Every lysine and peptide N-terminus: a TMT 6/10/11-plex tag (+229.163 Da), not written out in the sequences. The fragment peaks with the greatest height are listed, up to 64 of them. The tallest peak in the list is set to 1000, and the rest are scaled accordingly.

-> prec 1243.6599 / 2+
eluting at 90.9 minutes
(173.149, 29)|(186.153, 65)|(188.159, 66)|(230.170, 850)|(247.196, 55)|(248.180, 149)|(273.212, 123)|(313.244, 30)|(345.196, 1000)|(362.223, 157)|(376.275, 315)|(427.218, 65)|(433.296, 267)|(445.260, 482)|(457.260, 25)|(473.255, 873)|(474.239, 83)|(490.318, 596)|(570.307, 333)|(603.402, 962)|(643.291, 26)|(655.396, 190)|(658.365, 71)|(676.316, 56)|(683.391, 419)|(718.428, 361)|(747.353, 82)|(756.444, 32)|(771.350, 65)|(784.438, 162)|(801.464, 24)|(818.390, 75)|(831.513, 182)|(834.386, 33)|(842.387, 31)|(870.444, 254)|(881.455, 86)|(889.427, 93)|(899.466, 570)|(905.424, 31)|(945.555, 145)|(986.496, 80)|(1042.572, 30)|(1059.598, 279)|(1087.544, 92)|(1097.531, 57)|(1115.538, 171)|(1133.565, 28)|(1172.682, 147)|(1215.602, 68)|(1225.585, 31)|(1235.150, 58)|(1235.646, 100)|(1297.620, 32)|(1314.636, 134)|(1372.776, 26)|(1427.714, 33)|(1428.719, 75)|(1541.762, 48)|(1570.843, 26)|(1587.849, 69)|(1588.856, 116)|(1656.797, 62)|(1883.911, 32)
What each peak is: 376.275 [y1], 433.296 [y2], 490.318 [y3], 603.402 [y4], 718.428 [y5], 831.513 [y6], 945.555 [y7], 1059.598 [y8], 1172.682 [y9], 1587.849 [y13], 345.196 [b1], 473.255 [b2], 570.307 [b3], 683.391 [b4], 784.438 [b5], 899.466 [b6], 986.496 [b7], 1115.538 [b8], 1314.636 [b10], 1427.714 [b11], 1541.762 [b12], 1883.911 [b15], 1042.572 [y8-NH3], 881.455 [b6-H2O], 1097.531 [b8-H2O], 1225.585 [b9-H2O], 445.260 [a2], 655.396 [a4], 756.444 [a5], 1087.544 [a8], 1235.150 [precursor-NH3^2], 427.218 [int PLTD], 643.291 [int PLTDSE], 230.170 [whole tag], 1235.646 [precursor-NH3^2 M+1], 1588.856 [y13 M+1]
Peptide: DQPLTDSEQALNNLDLGGK
Match confidence: 99%
Calculated mass: 2485.3066 Da
Error: -0.5 ppm
Intensity explained: 83%
Bonds covered: 17 of 18
Order not shown by the fragments: Q9-A10

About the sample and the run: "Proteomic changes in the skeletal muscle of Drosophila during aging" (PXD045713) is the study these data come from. This sample is of Drosophila melanogaster origin. Recorded for this sample: run type: fraction series; strain: w1118; material: thorax (skeletal muscle), male; mixed conditions: age 1 week and 8 weeks; fraction: 7. enzyme=trypsin. MS2 spectra: HCD, acquired on Orbitrap Fusion.